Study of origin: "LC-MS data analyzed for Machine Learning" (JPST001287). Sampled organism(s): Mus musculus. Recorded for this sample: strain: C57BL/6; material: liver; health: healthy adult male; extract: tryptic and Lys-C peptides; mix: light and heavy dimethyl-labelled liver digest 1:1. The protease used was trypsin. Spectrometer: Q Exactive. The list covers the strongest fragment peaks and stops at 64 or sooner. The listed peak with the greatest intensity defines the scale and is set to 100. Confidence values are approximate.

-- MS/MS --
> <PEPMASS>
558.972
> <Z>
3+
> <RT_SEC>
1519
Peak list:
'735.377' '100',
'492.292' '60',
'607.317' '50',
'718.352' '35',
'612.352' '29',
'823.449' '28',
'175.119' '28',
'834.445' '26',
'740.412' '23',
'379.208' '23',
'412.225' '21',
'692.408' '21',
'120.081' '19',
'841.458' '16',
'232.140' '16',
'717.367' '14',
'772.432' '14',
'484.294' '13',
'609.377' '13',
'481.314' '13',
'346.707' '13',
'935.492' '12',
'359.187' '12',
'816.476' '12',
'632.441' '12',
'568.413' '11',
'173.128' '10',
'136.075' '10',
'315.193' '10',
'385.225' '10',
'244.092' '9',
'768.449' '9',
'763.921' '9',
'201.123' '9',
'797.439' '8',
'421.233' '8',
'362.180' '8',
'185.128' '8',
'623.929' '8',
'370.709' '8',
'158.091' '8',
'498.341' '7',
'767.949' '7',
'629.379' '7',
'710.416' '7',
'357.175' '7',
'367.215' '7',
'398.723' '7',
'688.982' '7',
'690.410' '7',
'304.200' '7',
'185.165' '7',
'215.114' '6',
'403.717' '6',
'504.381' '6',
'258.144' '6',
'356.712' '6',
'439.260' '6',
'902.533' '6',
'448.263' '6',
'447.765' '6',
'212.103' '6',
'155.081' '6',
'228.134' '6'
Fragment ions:
735.377  y6
492.292  y4
607.317  y5
718.352  y6-NH3
612.352  b5
823.449  b7-H2O
175.119  y1
834.445  y7
740.412  b6
379.208  y3
412.225  b7-H2O++
120.081  Imm-F
841.458  b7
232.140  y2
717.367  y6-H2O
772.432  y13++
484.294  b4
481.314  int(PK[Dimethyl]VQ)
935.492  y8
359.187  y6-H2O++
173.128  int(TV-CO)
385.225  b3
244.092  int(QD)
763.921  y13-NH3++
201.123  int(TV)
421.233  b7++
362.180  y3-NH3
370.709  b6++
158.091  y1-NH3
710.416  int(PK[Dimethyl]VQQT)
357.175  int(QDL)
367.215  b3-H2O
215.114  y2-NH3
228.134  int(VQ)
Best hit: MPK[Dimethyl]VQQTVQDLFGR [strong]
Modifications: dimethylation on K3
Monoisotopic mass: 1673.8923 Da
Intensity explained: 73%
Taxon: Mus musculus